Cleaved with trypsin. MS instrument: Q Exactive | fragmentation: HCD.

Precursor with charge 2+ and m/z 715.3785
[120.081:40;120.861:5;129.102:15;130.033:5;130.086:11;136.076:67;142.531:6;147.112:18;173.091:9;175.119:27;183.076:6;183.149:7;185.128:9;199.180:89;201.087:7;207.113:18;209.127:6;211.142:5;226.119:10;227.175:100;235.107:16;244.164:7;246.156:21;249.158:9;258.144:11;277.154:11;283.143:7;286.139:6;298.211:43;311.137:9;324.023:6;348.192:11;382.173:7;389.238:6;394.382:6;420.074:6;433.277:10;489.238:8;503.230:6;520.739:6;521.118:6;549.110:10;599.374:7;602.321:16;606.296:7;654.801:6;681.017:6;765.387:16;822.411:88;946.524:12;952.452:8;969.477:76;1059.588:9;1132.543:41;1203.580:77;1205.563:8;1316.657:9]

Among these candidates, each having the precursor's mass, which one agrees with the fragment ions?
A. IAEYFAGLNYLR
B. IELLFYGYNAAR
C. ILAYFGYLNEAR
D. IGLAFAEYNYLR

Candidate C: ILAYFGYLNEAR. Matched b and y ions by option: 3 for A, 3 for B, 12 for C and 2 for D.

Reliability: almost certain
Fragment annotation: y1 = 175.119, y2 = 246.156, y4 = 489.238, y5 = 602.321, y6 = 765.387, y7 = 822.411, y8 = 969.477, y9 = 1132.543, y10 = 1203.580, y11 = 1316.657, b2 = 227.175, b3 = 298.211, y8-NH3 = 952.452, a2 = 199.180, int. EA-CO = 173.091, int. EA-H2O = 183.076, int. LA = 185.128, int. EA = 201.087, int. AY-CO = 207.113, int. AY = 235.107, int. YL-CO = 249.158, int. YL = 277.154, int. YF-CO = 283.143, int. YF = 311.137, int. LAY = 348.192, int. AYF = 382.173, Imm-F = 120.081, Imm-Y = 136.076